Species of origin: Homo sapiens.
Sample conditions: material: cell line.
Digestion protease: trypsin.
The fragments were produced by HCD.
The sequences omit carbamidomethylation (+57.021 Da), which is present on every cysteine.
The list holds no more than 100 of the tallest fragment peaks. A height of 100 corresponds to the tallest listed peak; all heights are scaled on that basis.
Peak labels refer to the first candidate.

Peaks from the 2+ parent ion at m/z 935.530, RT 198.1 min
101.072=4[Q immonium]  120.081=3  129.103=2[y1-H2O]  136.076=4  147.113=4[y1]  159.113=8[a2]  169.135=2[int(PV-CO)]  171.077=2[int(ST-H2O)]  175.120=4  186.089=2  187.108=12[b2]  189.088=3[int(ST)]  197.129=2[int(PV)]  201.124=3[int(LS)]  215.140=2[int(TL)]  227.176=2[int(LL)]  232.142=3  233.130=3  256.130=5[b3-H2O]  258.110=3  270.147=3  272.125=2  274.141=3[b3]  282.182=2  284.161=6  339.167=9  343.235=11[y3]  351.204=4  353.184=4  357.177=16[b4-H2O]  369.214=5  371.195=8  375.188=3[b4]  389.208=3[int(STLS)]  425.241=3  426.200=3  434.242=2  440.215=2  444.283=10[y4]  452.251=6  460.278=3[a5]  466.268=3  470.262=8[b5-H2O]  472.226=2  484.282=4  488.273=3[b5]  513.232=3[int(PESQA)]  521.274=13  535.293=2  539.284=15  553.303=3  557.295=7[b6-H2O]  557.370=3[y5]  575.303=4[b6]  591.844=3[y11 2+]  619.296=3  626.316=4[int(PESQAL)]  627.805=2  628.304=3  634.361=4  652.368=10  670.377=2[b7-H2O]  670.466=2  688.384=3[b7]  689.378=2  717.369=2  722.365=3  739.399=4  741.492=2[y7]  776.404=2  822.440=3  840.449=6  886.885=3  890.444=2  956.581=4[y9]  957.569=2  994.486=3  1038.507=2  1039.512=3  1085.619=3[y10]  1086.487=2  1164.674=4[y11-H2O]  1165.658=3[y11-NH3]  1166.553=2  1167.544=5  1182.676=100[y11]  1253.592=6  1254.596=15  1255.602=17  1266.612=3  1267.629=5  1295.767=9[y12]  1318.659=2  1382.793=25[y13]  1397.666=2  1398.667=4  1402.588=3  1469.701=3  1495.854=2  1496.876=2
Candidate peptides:
#1 SVSTLSLPESQALLTPVK 99%
Molecular formula: C83H144N20O28
Theoretical neutral mass: 1869.0459 Da
Species: Homo sapiens
Observed mass: 1869.045 Da
Order not shown by the fragments: S1-V2, S10-Q11, A12-L13, P16-V17